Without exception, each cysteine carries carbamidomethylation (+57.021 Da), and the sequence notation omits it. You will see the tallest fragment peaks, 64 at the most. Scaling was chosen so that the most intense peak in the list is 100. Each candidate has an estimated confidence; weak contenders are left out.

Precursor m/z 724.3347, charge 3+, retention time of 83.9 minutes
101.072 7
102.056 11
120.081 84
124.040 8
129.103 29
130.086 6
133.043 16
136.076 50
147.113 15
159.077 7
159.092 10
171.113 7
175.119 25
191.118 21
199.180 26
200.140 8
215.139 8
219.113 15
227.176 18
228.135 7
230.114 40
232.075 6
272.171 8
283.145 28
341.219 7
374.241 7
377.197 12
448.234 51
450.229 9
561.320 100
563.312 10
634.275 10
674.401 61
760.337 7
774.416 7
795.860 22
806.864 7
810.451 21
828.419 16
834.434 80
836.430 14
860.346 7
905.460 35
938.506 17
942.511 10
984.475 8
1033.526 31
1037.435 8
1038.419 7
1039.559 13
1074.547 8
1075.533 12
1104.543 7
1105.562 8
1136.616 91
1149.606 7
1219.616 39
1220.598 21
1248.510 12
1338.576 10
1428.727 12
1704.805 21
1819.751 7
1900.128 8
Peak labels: [(102.056, "imm. E"), (120.081, "imm. F"), (133.043, "imm. C(cam)"), (175.119, "y1"), (230.114, "TGA internal"), (377.197, "y3"), (448.234, "y4"), (561.320, "y5"), (674.401, "y6"), (834.434, "y7"), (905.460, "y8"), (1033.526, "y10"), (1037.435, "b9")]
Shortlist: {"GM(+15.99)DEFRGDLTGAACILAAMR": "90%"}
Calculated mass: 2169.9969 Da
Intensity explained: 43%
Cleavages seen: 9 of 19
From protein: Cytosol aminopeptidase (S-Lap3, Q961W5)
Residues: 309-328
Species: Drosophila melanogaster
Observed mass: 2169.982 Da

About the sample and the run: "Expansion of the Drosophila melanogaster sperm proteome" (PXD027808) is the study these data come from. The sample under study is from Drosophila melanogaster. The protease here was trypsin. Spectra were acquired on Q Exactive.